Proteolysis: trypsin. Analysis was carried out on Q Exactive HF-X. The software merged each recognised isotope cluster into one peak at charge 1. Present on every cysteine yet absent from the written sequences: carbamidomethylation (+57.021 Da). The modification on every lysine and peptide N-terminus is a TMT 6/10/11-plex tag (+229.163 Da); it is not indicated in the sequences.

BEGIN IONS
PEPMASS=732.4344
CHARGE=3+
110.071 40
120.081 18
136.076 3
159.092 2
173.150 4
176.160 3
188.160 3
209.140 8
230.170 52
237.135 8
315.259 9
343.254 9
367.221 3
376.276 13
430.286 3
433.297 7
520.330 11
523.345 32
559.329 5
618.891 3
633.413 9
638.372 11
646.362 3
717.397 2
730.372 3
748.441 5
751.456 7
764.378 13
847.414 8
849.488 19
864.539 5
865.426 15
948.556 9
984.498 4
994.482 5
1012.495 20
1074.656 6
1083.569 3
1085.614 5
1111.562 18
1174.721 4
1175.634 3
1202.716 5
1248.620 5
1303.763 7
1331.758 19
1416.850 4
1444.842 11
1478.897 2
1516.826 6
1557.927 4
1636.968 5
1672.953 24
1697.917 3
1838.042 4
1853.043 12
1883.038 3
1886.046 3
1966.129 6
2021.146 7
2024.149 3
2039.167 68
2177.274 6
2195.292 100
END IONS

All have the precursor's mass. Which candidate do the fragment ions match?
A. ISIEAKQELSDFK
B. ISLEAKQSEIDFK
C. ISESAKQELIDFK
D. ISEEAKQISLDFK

C fits best. Number of matched b and y ions: 8 for A, 10 for B, 19 for C and 12 for D.

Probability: 99%
Fragment matches: y1 +K = 376.28, y2 +F = 523.35, y3 +D = 638.37, y4 +I = 751.46, y5 +L = 864.54, y8 +KQE = 1478.90, y10 +SA = 1636.97, y12 +SE = 1853.04, b1 +I = 343.25, b2 +S = 430.29, b3 +E = 559.33, b4 +S = 646.36, b5 +A = 717.40, b6 +K = 1074.66, b7 +Q = 1202.72, b8 +E = 1331.76, b9 +L = 1444.84, b10 +I = 1557.93, b11 +D = 1672.95, a1 = 315.26, a7 = 1174.72, a8 = 1303.76, a9 = 1416.85, prec = 2195.29, immonium F = 120.08, whole tag = 230.17